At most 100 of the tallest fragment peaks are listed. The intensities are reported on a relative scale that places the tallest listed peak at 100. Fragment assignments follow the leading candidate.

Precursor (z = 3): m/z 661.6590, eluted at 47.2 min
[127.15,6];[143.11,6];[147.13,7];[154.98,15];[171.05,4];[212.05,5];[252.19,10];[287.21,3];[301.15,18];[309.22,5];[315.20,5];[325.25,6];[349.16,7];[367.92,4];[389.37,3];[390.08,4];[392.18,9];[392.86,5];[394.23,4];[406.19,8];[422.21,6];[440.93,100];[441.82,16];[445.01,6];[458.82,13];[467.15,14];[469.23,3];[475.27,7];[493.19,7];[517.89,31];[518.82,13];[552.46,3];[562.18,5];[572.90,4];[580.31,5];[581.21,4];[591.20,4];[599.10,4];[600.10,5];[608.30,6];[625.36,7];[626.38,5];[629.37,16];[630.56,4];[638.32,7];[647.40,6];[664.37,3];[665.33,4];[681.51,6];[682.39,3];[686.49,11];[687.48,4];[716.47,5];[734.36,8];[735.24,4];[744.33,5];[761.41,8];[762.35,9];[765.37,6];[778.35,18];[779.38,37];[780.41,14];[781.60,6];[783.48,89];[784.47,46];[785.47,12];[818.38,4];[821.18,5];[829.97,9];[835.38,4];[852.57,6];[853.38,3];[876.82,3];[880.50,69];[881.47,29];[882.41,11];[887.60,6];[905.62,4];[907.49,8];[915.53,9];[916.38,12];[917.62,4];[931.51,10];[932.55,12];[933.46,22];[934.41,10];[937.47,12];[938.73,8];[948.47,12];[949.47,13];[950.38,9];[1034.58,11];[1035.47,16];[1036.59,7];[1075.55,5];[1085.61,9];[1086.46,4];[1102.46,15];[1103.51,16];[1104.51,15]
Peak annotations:
| m/z | ion |
|---|---|
| 143.11 | a2 |
| 147.13 | y1 |
| 171.05 | b2 |
| 301.15 | y3 |
| 325.25 | b4 |
| 392.18 | y9^2+ |
| 422.21 | b5 |
| 440.93 | y10^2+ |
| 469.23 | y11^2+ |
| 475.27 | b11^2+ |
| 517.89 | y12^2+ |
| 629.37 | y7 |
| 630.56 | y7 isotope |
| 686.49 | y8 |
| 687.48 | y8 isotope |
| 765.37 | y9-18 |
| 778.35 | b9 |
| 783.48 | y9 |
| 784.47 | y9 isotope |
| 818.38 | b10-17 |
| 829.97 | y19^2+ |
| 835.38 | b10 |
| 880.50 | y10 |
| 881.47 | y10 isotope |
| 937.47 | y11 |
| 949.47 | b11 |
| 950.38 | b11 isotope |
| 1034.58 | y12 |
| 1103.51 | b13 |
Best match: GLPGPPGSN[Deamidated]GNPGPPGPSGSPGK - 0.60

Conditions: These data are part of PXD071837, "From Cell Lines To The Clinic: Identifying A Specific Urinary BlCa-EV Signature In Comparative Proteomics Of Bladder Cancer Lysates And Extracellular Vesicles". Taxon: Homo sapiens. The digesting enzyme was trypsin. Instrument and fragmentation method: Orbitrap Eclipse, HCD. Fragment m/z values are accurate only to about 0.5.